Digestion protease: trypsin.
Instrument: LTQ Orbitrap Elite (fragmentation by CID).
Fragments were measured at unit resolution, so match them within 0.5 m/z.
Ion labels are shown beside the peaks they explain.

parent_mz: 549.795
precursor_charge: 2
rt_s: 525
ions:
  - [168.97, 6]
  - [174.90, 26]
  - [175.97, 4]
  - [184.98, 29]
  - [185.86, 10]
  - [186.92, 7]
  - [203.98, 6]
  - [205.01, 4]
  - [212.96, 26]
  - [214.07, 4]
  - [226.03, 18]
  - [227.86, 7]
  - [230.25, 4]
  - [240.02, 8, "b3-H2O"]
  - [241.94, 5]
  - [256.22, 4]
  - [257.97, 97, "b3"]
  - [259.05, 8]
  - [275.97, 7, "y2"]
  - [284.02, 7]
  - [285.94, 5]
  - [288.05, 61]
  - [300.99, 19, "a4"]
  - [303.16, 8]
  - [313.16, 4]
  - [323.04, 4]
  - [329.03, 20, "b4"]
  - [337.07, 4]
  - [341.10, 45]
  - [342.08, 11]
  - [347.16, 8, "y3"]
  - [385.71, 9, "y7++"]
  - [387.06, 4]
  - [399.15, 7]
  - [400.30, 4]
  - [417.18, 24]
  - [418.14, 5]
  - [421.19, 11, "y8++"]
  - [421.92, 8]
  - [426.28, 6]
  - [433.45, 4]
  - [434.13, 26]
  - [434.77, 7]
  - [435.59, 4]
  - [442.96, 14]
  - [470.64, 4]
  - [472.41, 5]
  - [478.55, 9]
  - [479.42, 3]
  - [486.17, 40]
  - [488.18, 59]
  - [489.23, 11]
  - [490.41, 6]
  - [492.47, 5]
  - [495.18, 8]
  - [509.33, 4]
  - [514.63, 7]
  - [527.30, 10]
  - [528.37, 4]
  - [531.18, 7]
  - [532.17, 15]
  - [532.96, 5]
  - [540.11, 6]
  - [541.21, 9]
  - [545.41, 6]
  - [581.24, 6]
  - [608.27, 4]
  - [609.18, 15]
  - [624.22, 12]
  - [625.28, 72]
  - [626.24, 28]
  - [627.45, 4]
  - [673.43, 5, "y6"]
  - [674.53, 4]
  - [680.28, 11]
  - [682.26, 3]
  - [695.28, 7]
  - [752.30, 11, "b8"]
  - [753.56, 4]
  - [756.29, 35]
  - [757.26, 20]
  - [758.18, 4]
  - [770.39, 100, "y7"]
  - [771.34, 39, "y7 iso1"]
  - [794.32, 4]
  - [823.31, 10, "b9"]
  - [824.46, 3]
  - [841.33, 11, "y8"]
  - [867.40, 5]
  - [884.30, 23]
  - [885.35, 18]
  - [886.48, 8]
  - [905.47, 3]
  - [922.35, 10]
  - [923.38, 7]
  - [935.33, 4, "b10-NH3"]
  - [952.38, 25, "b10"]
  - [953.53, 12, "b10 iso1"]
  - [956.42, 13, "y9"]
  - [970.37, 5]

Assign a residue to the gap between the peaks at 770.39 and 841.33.
The separation is 70.94, consistent with alanine (A) at residue mass 71.04.

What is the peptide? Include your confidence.
AADAPKPTAEK
P(correct): 99%
Other candidates: -

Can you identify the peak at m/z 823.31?
Peak m/z 823.31 -> b9: the first 9 residues (AADAPKPTA), charge 1+.

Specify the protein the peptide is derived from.
Cell division protein FtsN (ftsN, P29131), residues 232 to 242.

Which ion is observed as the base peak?
That peak, m/z 770.39, is y7: the last 7 residues (PKPTAEK), charge 1+.

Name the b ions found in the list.
b3, b4, b8, b9 and b10.